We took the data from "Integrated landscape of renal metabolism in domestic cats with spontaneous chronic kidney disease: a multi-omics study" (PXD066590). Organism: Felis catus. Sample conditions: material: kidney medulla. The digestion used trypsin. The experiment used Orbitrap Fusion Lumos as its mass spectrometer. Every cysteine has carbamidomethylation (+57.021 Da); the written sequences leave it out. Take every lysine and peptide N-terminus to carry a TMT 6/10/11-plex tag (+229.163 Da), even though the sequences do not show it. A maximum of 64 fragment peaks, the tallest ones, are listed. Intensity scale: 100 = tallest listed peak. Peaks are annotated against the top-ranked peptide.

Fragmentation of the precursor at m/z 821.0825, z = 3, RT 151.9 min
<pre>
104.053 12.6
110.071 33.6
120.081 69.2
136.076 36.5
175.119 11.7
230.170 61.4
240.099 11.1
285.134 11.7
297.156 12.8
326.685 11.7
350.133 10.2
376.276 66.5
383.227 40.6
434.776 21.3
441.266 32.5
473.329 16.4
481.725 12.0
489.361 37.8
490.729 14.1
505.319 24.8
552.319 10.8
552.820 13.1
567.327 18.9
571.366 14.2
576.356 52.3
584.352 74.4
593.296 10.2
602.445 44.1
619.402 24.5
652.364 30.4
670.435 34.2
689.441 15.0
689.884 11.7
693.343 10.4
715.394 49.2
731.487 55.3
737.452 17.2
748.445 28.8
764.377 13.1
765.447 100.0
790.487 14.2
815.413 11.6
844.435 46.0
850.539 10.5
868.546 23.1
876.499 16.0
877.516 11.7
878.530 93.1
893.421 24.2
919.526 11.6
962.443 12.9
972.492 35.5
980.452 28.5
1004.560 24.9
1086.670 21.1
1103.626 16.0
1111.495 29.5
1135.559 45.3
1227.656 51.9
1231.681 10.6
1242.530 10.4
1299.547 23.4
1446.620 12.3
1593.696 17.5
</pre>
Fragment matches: y(1) at 376.276, y(2) at 489.361, y(3) at 602.445, y(4) at 731.487, y(5) at 868.546, y(5)^2 at 434.776, b(5) at 693.343, b(6) at 764.377, b(7) at 893.421, b(8) at 980.452, b(9) at 1111.495, b(10) at 1242.530, b(11) at 1299.547, b(12) at 1446.620, b(13) at 1593.696, y(5)-H2O at 850.539, b(8)-H2O at 962.443, prec-NH3^3 at 815.413, immonium M at 104.053, immonium H at 110.071, immonium F at 120.081, immonium Y at 136.076, intact tag at 230.170
Proposed peptide: YGGEGAESMMGFFHELLK
Estimated probability: 0.99
Precursor error: +1.4 ppm | Intensity explained: 37% | From protein: 2-oxoadipate dehydrogenase complex component E1 (DHTKD1, A0ABI7Y358) | Position in protein: 191-208 | Organism: Felis catus | Precursor neutral mass: 2460.226 Da | Order taken from the database: Y1-G5